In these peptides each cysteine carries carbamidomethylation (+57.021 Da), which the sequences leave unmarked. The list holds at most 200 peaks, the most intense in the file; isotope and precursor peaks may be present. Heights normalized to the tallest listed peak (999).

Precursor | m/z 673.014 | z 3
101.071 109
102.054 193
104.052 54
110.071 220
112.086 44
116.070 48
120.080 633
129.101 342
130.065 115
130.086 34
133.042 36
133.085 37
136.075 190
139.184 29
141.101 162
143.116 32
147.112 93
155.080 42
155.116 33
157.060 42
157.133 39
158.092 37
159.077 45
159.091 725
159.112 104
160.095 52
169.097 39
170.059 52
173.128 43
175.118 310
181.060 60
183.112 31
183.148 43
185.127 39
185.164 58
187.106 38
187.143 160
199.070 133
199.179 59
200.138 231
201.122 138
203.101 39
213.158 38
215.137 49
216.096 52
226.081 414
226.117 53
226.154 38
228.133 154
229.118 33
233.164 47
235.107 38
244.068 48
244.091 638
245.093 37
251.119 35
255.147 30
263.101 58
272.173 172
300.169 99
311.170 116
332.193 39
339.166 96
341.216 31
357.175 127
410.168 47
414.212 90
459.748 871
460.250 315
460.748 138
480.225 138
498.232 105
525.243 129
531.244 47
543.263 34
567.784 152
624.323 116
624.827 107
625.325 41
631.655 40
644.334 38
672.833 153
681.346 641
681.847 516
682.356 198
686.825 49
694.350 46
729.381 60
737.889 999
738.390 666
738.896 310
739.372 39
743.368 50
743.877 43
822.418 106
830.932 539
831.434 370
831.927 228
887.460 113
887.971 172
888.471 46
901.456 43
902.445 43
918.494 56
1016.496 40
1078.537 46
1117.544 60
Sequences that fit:
* ENLWLNLTDGSILCGRR (prob. 99%)
Modifications: only the fixed ones; Theoretical neutral mass: 2016.0211 Da; Explained intensity: 68%; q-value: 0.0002; Taxon: Mus musculus; Neutral mass: 2016.020 Da
Fragment assignments: 175.118 [y1+], 918.494 [y8+], 459.748 [y8++], 567.784 [y10++], 624.323 [y11++], 681.346 [y12++], 737.889 [y13++], 830.932 [y14++], 887.460 [y15++], 244.091 [b2+], 357.175 [b3+], 158.092 [y1-NH3+], 531.244 [y4-NH3+], 644.334 [y5-NH3+], 901.456 [y8-NH3+], 1016.496 [y9-NH3+], 1117.544 [y10-NH3+], 729.381 [y13-NH3++], 822.418 [y14-NH3++], 226.081 [b2-H2O+], 339.166 [b3-H2O+], 525.243 [b4-H2O+], 102.054 [a1+], 216.096 [a2+], 173.128 [SI-CO internal], 183.112 [SI-H2O internal], 187.143 [LT-CO internal], 200.138 [NL-CO internal], 201.122 [SI internal], 215.137 [LT internal], 228.133 [NL internal], 272.173 [LW-CO internal], 300.169 [LW internal], 341.216 [LNL internal], 414.212 [NLW internal], 112.086 [imm R-NH3], 133.042 [imm C(cam)], 159.091 [imm W], 160.095 [imm W M+1], 245.093 [b2+ M+1], 460.250 [y8++ M+1], 460.748 [y8++ M+2], 624.827 [y11++ M+1], 625.325 [y11++ M+2], 681.847 [y12++ M+1], 738.390 [y13++ M+1], 738.896 [y13++ M+2], 831.434 [y14++ M+1]

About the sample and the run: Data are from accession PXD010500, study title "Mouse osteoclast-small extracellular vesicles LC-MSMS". In terms of species, the sample is from Mus musculus. Conditions of this sample: strain: RAW264.7; material: small extracellular vesicles from maturing osteoclasts; treatment: RANKL 100 ng/mL and M-CSF 10 ng/mL; medium: alpha-MEM with 10% FBS; extract: 100,000 g pellet, tryptic digest. The proteins underwent trypsin digestion. Instrument = Q Exactive.